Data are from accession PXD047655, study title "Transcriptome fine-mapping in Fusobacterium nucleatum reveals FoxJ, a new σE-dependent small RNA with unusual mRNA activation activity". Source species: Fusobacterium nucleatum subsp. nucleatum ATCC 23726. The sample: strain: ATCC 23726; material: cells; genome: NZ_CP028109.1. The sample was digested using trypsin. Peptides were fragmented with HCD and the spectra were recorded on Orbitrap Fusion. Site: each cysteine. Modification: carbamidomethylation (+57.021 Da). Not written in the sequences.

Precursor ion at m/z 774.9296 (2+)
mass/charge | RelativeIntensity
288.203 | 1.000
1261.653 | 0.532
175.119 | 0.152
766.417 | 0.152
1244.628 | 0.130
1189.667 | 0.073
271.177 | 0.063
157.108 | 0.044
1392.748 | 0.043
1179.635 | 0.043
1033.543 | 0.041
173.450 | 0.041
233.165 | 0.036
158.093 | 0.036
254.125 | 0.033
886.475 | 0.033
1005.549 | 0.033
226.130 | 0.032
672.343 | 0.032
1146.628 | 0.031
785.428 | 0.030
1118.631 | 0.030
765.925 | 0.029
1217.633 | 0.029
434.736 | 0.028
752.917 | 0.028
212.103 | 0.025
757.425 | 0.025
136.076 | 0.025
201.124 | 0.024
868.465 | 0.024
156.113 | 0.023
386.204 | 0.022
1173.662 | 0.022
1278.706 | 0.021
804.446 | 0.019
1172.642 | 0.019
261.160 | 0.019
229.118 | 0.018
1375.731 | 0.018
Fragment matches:
y1-H2O	157.108
y1-NH3	158.093
y1	175.119
int ID-CO	201.124
int ID	229.118
int FI-CO	233.165
b2-NH3	254.125
int FI	261.160
y2-NH3	271.177
y2	288.203
y3-NH3	386.204
b8-H2O²⁺	434.736
b6	672.343
p-H2O²⁺	765.925
p-NH3²⁺	766.417
b7	785.428
b8-H2O	868.465
b8	886.475
a9	1005.549
b9	1033.543
a10	1118.631
b10	1146.628
y10	1179.635
b11-NH3	1244.628
b11	1261.653
y11	1278.706
y12-NH3	1375.731
y12	1392.748
Candidate: RNVSTNLTFIDLR - 99%
Mods: none | Molecular formula: C67H113N21O21 | Monoisotopic mass: 1547.8420 Da | Precursor error: +1.7 ppm | Bonds covered: 10 of 12 | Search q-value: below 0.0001 | Stretches of unproven order: S4-N6